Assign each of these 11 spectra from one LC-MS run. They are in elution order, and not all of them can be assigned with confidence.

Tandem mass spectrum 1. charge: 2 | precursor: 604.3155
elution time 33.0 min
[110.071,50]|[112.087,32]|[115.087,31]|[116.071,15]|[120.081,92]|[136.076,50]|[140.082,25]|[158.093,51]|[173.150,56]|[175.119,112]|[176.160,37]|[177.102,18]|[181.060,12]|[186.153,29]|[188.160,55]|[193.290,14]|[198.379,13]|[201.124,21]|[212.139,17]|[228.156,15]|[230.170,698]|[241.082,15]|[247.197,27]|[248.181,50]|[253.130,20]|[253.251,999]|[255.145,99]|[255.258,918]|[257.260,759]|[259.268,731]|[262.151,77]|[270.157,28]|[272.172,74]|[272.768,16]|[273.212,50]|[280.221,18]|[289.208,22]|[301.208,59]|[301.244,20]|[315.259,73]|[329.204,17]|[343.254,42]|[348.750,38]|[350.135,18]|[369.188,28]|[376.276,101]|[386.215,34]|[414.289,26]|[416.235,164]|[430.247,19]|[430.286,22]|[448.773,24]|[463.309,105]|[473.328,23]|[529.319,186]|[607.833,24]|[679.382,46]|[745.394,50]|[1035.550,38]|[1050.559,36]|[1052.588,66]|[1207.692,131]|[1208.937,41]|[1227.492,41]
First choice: unidentified

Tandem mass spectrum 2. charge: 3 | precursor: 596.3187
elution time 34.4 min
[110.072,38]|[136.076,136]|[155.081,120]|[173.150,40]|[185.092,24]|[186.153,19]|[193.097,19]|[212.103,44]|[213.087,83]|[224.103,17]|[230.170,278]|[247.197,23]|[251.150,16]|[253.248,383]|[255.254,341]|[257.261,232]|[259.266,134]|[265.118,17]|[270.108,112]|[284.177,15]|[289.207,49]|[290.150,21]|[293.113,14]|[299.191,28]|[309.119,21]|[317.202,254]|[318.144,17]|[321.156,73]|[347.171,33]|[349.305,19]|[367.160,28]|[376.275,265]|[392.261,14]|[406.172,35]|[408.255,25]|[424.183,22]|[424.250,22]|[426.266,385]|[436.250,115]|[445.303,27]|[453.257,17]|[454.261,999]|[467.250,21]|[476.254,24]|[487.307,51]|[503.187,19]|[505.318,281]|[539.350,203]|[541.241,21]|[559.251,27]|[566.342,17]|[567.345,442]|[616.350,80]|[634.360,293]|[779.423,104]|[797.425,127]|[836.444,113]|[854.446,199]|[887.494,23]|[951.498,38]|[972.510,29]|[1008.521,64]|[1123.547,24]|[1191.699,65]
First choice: (+229.16)-SHIPDGPGYEEK(+229.16)
Estimated probability: 0.99
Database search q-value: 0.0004
Residues the ladder does not order: none
Identified fragments: {"454.26": "b2+", "567.35": "b3+", "426.27": "a2+", "634.36": "y3+", "505.32": "y2+", "230.17": "tag ion", "376.28": "y1+", "317.20": "b1+", "539.35": "a3+", "854.45": "y5+", "136.08": "imm. Y", "797.43": "y4+", "155.08": "internal-GP", "436.25": "b2-H2O+", "836.44": "b6+", "270.11": "internal-PDG", "779.42": "b5+", "213.09": "internal-PD", "616.35": "y3-H2O+", "1008.52": "y7+", "487.31": "y2-H2O+", "289.21": "a1+", "212.10": "internal-GPG", "110.07": "imm. H", "951.50": "y6+", "972.51": "b8-H2O+", "367.16": "internal-PDGP", "1123.55": "y8+", "476.25": "y6++", "185.09": "internal-PD-CO", "424.18": "internal-PDGPG", "467.25": "b7++", "318.14": "internal-PGY", "265.12": "internal-YE-CO", "251.15": "internal-HI", "284.18": "b3++", "293.11": "internal-YE"}

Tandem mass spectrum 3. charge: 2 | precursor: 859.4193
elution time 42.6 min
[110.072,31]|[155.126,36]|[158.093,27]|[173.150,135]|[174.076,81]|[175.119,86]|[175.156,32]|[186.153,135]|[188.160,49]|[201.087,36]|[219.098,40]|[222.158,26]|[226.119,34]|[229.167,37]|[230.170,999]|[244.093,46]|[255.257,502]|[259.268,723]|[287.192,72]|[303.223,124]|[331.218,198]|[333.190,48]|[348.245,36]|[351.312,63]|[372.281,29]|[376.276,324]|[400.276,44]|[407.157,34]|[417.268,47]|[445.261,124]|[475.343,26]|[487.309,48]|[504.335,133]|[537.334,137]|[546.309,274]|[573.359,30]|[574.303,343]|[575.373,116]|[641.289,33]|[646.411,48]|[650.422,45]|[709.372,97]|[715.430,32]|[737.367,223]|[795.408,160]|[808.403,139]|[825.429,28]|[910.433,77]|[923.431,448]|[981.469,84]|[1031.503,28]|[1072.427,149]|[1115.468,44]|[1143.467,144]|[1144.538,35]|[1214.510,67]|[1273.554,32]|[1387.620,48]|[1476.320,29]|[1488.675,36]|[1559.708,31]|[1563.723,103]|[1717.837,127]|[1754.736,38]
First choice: [+229.1629]-TNEYADC[+45.9877]AAQK[+229.1629]
Estimated probability: 0.90
Identified fragments: {"230.17": "tag ion", "923.43": "b6+", "574.30": "b3+", "376.28": "y1+", "546.31": "a3+", "737.37": "b4+", "331.22": "b1+", "795.41": "y5+", "1072.43": "b7+", "1143.47": "b8+", "808.40": "b5+", "504.34": "y2+", "1717.84": "precursor+", "303.22": "a1+", "445.26": "b2+", "575.37": "y3+", "709.37": "a4+", "981.47": "y7+", "910.43": "y6+", "1214.51": "b9+", "487.31": "y2-NH3+", "646.41": "y4+", "1387.62": "y10+", "417.27": "a2+", "244.09": "internal-NE", "1115.47": "a8+", "1144.54": "y8+", "407.16": "internal-NEY"}

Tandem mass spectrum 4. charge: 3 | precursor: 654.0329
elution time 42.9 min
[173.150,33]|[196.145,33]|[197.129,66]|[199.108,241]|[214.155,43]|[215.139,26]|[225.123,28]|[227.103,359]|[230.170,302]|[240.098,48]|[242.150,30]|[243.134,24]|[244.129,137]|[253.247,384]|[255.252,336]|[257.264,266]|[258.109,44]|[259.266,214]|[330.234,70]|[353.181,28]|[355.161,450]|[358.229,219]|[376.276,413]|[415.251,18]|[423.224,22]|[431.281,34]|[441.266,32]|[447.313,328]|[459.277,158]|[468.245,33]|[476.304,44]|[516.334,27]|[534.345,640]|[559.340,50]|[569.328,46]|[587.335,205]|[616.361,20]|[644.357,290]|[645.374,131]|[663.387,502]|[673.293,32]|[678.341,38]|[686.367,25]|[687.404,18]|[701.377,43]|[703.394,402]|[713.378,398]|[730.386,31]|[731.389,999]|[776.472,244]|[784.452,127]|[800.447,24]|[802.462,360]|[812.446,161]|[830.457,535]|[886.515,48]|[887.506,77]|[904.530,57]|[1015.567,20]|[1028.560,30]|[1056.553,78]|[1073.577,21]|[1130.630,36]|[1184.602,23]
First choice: (+229.16)-QTQGSVPEQLESAK(+229.16)
Estimated probability: 0.99
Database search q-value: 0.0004
Residues the ladder does not order: P7-E8
Identified fragments: {"731.39": "b5+", "534.35": "y3+", "830.46": "b6+", "663.39": "y4+", "355.16": "internal-PEQ", "376.28": "y1+", "703.39": "a5+", "713.38": "b5-H2O+", "802.46": "a6+", "227.10": "internal-PE", "447.31": "y2+", "230.17": "tag ion", "644.36": "b4+", "776.47": "y5+", "199.11": "internal-PE-CO", "358.23": "b1+", "587.34": "b3+", "812.45": "b6-H2O+", "459.28": "b2+", "244.13": "internal-GSV", "645.37": "y4-H2O+", "1056.55": "b8+", "887.51": "y6-NH3+", "330.23": "a1+", "197.13": "internal-VP", "904.53": "y6+", "559.34": "a3+", "240.10": "internal-EQ-H2O", "886.52": "y6-H2O+", "569.33": "b3-H2O+", "258.11": "internal-EQ", "214.16": "internal-QL-CO", "1130.63": "y8+", "431.28": "a2+", "468.25": "internal-PEQL", "441.27": "b2-H2O+", "242.15": "internal-QL", "1028.56": "a8+", "225.12": "internal-LE-H2O", "516.33": "y3-H2O+", "215.14": "internal-LE-CO", "243.13": "internal-LE", "1184.60": "b9+", "616.36": "a4+", "1015.57": "y7-H2O+"}

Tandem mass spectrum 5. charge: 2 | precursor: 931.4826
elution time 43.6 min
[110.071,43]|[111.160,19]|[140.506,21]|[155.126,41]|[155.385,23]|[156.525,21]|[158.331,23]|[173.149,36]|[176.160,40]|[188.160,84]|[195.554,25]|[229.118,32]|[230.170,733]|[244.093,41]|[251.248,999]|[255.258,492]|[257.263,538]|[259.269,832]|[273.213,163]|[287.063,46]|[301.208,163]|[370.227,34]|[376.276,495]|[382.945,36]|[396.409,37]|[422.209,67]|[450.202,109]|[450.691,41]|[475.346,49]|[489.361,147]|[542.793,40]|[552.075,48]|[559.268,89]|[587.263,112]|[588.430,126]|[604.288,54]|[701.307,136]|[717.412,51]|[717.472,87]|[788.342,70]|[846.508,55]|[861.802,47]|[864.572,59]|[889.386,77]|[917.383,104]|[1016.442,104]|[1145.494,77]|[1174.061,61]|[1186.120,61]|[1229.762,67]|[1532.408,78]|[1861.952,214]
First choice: [+229.1629]-AC[+45.9877]HNSEVEEVIK[+229.1629]
Estimated probability: 0.90
Identified fragments: {"230.17": "tag ion", "376.28": "y1+", "1861.95": "precursor+", "273.21": "a1+", "301.21": "b1+", "489.36": "y2+", "701.31": "b4+", "588.43": "y3+", "587.26": "b3+", "450.20": "b2+", "917.38": "b6+", "1016.44": "b7+", "559.27": "a3+", "717.47": "y4+", "889.39": "a6+", "1145.49": "b8+", "788.34": "b5+", "422.21": "a2+", "846.51": "y5+", "110.07": "imm. H"}

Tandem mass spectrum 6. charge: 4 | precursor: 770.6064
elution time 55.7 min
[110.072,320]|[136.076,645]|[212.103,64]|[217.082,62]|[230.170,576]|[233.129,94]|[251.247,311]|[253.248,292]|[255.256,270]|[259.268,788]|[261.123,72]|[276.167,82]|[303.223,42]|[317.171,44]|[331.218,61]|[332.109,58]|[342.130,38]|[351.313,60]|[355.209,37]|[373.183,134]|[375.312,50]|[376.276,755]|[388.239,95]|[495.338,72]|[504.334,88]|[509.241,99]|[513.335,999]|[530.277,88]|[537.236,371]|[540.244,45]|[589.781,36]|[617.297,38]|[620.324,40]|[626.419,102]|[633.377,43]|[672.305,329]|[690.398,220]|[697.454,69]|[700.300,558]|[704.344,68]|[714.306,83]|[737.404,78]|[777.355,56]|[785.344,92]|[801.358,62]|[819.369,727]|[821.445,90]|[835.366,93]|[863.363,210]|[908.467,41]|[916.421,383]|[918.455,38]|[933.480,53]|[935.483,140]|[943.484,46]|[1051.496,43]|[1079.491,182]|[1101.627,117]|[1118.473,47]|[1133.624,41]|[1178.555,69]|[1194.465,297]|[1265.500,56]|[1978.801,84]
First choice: [+229.1629]-TGC[+45.9877]YYTDDAPEDTRDFAGEALHK[+229.1629]
Estimated probability: 0.90
Identified fragments: {"513.34": "y2+", "376.28": "y1+", "136.08": "imm. Y", "230.17": "tag ion", "700.30": "b4+", "537.24": "b3+", "672.31": "a4+", "110.07": "imm. H", "1194.47": "b8+", "863.36": "b5+", "373.18": "internal-DTR", "1101.63": "y8+", "626.42": "y3+", "509.24": "a3+", "388.24": "b2+", "835.37": "a5+", "530.28": "y12+++", "1978.80": "b15+", "714.31": "internal-PEDTRD", "737.40": "y11++", "697.45": "y4+", "217.08": "internal-TD", "331.22": "b1+", "332.11": "internal-TDD", "1265.50": "b9+", "943.48": "y15++", "303.22": "a1+", "342.13": "internal-PED"}

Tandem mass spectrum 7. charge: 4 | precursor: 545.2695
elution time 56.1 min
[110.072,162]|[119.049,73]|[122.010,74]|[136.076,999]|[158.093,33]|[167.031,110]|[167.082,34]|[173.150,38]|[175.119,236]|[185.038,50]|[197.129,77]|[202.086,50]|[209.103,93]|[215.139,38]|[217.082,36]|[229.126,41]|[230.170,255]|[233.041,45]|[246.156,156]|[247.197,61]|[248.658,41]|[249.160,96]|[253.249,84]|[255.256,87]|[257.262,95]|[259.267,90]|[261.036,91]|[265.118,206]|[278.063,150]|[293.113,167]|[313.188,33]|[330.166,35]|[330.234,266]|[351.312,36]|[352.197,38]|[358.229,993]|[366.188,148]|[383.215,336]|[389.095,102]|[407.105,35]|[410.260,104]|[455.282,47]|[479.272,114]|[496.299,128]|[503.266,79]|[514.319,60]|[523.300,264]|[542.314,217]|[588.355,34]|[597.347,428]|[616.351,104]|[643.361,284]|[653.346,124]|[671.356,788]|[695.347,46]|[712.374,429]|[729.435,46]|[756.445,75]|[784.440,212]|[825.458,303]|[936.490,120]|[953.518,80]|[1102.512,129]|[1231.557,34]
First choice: [+229.1629]-QPSELYEC[+45.9877]QLDTIHAR
Estimated probability: 0.90
Identified fragments: {"136.08": "imm. Y", "358.23": "b1+", "671.36": "b4+", "712.37": "y6+", "597.35": "y5+", "383.22": "y3+", "825.46": "y7+", "643.36": "a4+", "330.23": "a1+", "230.17": "tag ion", "175.12": "y1+", "542.31": "b3+", "784.44": "b5+", "265.12": "internal-YE-CO", "293.11": "internal-YE", "110.07": "imm. H", "246.16": "y2+", "278.06": "internal-C[+45.9877]Q", "366.19": "y3-NH3+", "1102.51": "y9+", "496.30": "y4+", "653.35": "b4-H2O+", "936.49": "y8-NH3+", "479.27": "y4-NH3+", "389.10": "internal-EC[+45.9877]Q-H2O", "209.10": "internal-HA", "953.52": "y8+", "197.13": "internal-TI-H2O", "756.45": "a5+", "514.32": "a3+", "455.28": "b2+", "695.35": "y6-NH3+", "229.13": "y2-NH3+", "352.20": "internal-TIH", "215.14": "internal-TI", "217.08": "internal-SE", "330.17": "internal-SEL", "407.11": "internal-EC[+45.9877]Q", "1231.56": "y10+", "158.09": "y1-NH3+"}

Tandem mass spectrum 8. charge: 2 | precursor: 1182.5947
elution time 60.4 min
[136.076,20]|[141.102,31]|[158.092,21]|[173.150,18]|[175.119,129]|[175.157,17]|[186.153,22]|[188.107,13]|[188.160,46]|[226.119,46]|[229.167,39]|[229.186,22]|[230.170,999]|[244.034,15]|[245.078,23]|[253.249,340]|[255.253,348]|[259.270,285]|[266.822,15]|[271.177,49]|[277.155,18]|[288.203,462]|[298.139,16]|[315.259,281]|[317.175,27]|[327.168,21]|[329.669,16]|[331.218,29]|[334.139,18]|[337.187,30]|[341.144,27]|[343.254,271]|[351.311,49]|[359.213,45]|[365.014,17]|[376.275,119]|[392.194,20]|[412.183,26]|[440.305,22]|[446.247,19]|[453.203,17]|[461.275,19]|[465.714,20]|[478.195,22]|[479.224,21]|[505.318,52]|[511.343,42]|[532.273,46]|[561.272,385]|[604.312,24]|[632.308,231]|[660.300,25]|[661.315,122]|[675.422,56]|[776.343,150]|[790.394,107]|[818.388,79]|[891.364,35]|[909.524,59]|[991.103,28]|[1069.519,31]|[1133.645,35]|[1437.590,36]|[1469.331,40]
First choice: (+229.16)-ESDAWPAEPQDAYGLEK(+229.16)
Estimated probability: 0.90
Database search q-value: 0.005
Residues the ladder does not order: P6-D11, A12-Y13, G14-L15
Identified fragments: {"230.17": "tag ion", "561.27": "b3+", "632.31": "b4+", "376.28": "y1+", "790.39": "a5+", "818.39": "b5+", "909.52": "y6+", "675.42": "y4+", "505.32": "y2+", "359.21": "b1+", "331.22": "a1+", "604.31": "a4+", "136.08": "imm. Y", "446.25": "b2+"}
Looks chimeric with: (+229.16)-IPAGTTSYLVNQDDEEDLR, 2+, precursor 1183.09. Ions: y1+ 175.12, y2+ 288.20, b2+ 440.31, b3+ 511.34, y4+ 532.27, y5+ 661.32, y6+ 776.34, y7+ 891.36, b9+ 1133.65

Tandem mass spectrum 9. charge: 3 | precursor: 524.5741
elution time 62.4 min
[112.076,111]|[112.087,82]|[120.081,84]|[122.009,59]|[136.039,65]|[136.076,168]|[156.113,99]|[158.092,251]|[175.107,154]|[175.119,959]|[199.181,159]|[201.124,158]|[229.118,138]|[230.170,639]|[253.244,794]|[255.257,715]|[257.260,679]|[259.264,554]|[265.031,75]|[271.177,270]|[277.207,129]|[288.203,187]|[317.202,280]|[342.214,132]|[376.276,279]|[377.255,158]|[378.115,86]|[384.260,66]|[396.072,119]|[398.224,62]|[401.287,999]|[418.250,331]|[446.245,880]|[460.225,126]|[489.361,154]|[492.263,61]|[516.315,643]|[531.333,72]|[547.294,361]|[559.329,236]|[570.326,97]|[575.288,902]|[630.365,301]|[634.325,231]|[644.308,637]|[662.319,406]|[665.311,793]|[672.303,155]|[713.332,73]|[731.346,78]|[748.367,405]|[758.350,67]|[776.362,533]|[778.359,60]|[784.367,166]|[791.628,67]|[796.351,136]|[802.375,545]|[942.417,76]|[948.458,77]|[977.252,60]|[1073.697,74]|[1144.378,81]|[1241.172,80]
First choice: [+229.1629]-SEESNMC[+45.9877]DLLR
Estimated probability: 0.90
Identified fragments: {"401.29": "y3+", "175.12": "y1+", "575.29": "b3+", "446.25": "b2+", "665.31": "y5+", "516.32": "y4+", "230.17": "tag ion", "644.31": "b4-H2O+", "776.36": "b5+", "662.32": "b4+", "748.37": "a5+", "547.29": "a3+", "418.25": "a2+", "317.20": "b1+", "271.18": "y2-NH3+", "158.09": "y1-NH3+", "634.33": "a4+", "288.20": "y2+", "201.12": "internal-DL-CO", "229.12": "internal-DL", "796.35": "y6+", "396.07": "internal-MC[+45.9877]D", "378.12": "internal-C[+45.9877]DL", "112.09": "imm. R-NH3", "265.03": "internal-C[+45.9877]D", "758.35": "b5-H2O+", "384.26": "y3-NH3+"}

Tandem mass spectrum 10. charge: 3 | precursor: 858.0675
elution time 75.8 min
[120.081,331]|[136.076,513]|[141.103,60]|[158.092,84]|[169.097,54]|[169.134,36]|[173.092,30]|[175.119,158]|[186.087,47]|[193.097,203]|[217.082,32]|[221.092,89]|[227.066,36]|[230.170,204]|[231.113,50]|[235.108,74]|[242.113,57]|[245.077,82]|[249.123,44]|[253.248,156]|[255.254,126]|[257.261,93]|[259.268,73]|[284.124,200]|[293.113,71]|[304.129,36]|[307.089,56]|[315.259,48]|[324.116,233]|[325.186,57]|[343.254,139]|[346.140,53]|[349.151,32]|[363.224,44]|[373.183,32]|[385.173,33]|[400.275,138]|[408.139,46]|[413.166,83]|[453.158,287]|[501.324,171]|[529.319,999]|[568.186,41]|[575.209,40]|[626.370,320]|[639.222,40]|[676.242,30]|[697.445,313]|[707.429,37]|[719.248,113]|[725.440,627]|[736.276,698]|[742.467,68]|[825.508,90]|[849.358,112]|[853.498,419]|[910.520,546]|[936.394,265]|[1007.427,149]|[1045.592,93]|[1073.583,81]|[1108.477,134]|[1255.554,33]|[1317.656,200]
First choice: [+229.1629]-LGEPVQGYEDFTASLPADEC[+45.9877]R
Estimated probability: 0.90
Identified fragments: {"529.32": "b3+", "736.28": "y6+", "725.44": "b5+", "910.52": "b7+", "136.08": "imm. Y", "853.50": "b6+", "120.08": "imm. F", "626.37": "b4+", "697.45": "a5+", "453.16": "y3+", "936.39": "y8+", "324.12": "y2+", "230.17": "tag ion", "193.10": "internal-GY-CO", "1317.66": "b10+", "284.12": "internal-GEP", "501.32": "a3+", "175.12": "y1+", "1007.43": "y9+", "343.25": "b1+", "400.28": "b2+", "1108.48": "y10+", "719.25": "y6-NH3+", "849.36": "y7+", "1045.59": "a8+", "825.51": "a6+", "221.09": "internal-GY", "158.09": "y1-NH3+", "413.17": "internal-PADE", "245.08": "internal-ED", "1073.58": "b8+", "293.11": "internal-YE", "141.10": "internal-PA-CO", "325.19": "internal-PVQ", "307.09": "y2-NH3+", "169.10": "internal-PA", "231.11": "internal-FT-H2O", "315.26": "a1+", "186.09": "internal-QG", "408.14": "internal-YED", "249.12": "internal-FT", "568.19": "y4+", "639.22": "y5+", "707.43": "b5-H2O+", "227.07": "internal-ED-H2O", "1255.55": "y11+", "349.15": "internal-QGY", "217.08": "internal-ED-CO", "173.09": "internal-TA"}

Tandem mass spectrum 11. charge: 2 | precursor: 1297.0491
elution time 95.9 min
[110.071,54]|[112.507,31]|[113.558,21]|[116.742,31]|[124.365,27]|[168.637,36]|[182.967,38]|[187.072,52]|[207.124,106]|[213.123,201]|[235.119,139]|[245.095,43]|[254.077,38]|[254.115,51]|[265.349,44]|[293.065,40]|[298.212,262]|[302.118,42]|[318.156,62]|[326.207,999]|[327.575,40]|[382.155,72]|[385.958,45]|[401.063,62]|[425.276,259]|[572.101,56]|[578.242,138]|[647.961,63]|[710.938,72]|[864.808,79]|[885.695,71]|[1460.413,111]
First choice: not identified

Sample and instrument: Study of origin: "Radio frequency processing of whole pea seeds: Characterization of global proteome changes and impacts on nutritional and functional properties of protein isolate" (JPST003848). The sample is from Lathyrus oleraceus subsp. oleraceus. Recorded for this sample: material: seed protein isolate. Proteins were digested with trypsin. Source instrument: Q Exactive.